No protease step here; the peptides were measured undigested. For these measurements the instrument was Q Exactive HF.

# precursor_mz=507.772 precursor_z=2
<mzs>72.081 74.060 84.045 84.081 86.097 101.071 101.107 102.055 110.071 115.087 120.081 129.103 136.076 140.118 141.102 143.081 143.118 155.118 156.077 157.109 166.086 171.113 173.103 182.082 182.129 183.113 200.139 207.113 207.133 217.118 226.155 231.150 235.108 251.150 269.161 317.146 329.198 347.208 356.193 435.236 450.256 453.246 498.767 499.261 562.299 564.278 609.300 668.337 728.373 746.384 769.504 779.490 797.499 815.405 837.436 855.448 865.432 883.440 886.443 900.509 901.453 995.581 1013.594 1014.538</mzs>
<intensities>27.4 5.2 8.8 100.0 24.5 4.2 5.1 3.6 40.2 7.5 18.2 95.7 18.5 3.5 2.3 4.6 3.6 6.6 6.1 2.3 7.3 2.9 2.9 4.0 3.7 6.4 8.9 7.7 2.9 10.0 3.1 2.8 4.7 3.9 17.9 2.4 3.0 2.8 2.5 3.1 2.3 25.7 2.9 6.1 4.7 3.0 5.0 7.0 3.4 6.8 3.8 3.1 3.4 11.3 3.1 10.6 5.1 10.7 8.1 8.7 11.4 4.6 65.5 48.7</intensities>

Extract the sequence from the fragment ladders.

At charge 2+, a precursor m/z of 507.772 gives a neutral mass of 1013.529 Da.

y series, reading in from the C-terminus, initial value water plus a proton (19.018):
y2 269.161: +250.143 = tentatively H + L/I, order unknown
y3 356.193: +87.032 = S
y4 453.246: +97.053 = P
y6 668.337: +215.091 = tentatively N + T, or Q + S, order unknown
y7 815.405: +147.068 = F
y8 886.443: +71.038 = A
From the final y ion to the whole peptide (MH+): 128.09 = K

b series, read from the N-terminus, beginning at a proton (1.007):
b2 200.139: +199.132 = tentatively A + K, order unknown
b3 347.208: +147.069 = F
b5 562.299: +215.091 = tentatively N + T, or Q + S, order unknown
b7 746.384: +184.085 = tentatively P + S, order unknown
b8 883.440: +137.056 = H
Mass difference, last b ion to MH+ minus H2O: 113.09 = L/I

Reading, N- to C-terminus: KAF<gap 215.091>PSHL (unresolved stretches are given as masses). I and L are not distinguished.

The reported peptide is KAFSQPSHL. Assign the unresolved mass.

215.091: SQ, 215.091 by calculation
Peptide mass: 1013.529 Da (calculated).

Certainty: very high, 99%
Marked peaks: 84.081 is imm. K-NH3; 1014.538 is p; 110.071 is imm. H; 453.246 is y4; 86.097 is imm. L/I; 120.081 is imm. F; 269.161 is y2; 815.405 is y7; 883.440 is b8; 855.448 is a8; 200.139 is b2; 84.045 is imm. Q-NH3; 886.443 is y8; 668.337 is y6; 746.384 is b7; 183.113 is b2-NH3; 499.261 is p-NH3 2+; 101.107 is a1; 865.432 is b8-H2O; 562.299 is b5; 101.071 is imm. Q; 251.150 is y2-H2O; 182.129 is b2-H2O; 728.373 is b7-H2O; 435.236 is y4-H2O; 329.198 is b3-H2O; 564.278 is y5-NH3; 498.767 is p-H2O 2+; 347.208 is b3; 356.193 is y3